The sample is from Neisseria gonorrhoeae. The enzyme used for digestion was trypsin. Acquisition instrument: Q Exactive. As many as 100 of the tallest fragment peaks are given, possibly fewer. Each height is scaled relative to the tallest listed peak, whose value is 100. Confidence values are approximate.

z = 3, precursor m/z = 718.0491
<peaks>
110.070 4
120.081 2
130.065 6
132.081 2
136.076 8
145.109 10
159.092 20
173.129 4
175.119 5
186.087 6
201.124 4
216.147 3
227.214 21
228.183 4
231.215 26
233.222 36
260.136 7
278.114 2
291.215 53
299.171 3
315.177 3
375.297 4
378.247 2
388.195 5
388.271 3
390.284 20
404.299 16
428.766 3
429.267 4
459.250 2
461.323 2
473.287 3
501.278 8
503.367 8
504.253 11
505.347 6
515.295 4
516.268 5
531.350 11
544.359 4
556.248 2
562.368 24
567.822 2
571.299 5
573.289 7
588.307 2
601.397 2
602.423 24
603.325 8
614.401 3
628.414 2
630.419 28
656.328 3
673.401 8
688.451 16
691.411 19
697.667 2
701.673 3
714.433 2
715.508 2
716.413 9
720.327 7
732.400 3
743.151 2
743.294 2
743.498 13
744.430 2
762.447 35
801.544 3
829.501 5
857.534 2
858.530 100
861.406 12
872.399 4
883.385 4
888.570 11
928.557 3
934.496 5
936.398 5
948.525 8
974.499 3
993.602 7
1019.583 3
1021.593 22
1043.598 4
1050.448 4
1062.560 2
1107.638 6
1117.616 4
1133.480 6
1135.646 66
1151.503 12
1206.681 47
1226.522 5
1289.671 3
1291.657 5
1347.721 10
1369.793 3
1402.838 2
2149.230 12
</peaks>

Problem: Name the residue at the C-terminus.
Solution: Lysine [K].

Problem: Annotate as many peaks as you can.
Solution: 291.215: y1, 159.092: immonium W, 390.284: y2, 688.451: y5, 1151.503: b9, 888.570: y7, 145.109: tag ion, 503.367: y3, 573.289: b4, 720.327: b5, 1133.480: b9-H2O, 516.268: b3, 936.398: b7, 1050.448: b8, 872.399: b7-CH4SO, 216.147: b1, 614.401: y4-NH3, 801.544: y6, 656.328: b5-CH4SO

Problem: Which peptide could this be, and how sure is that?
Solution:
  [iTRAQ4plex]-AWNGM[Oxidation]TDNTLSIGQIVK[iTRAQ4plex] [near certain]
Further peaks fit a co-eluting peptide: [iTRAQ4plex]-K[iTRAQ4plex]NVLDYNAWAEGTLK[iTRAQ4plex]/3 at m/z 718.73, with 404.299: y2, 505.347: y3, 531.350: b2, 562.368: y4, 630.419: b3, 691.411: y5, 743.498: b4, 762.447: y6, 858.530: b5, 948.525: y7, 1021.593: b6, 1206.681: b8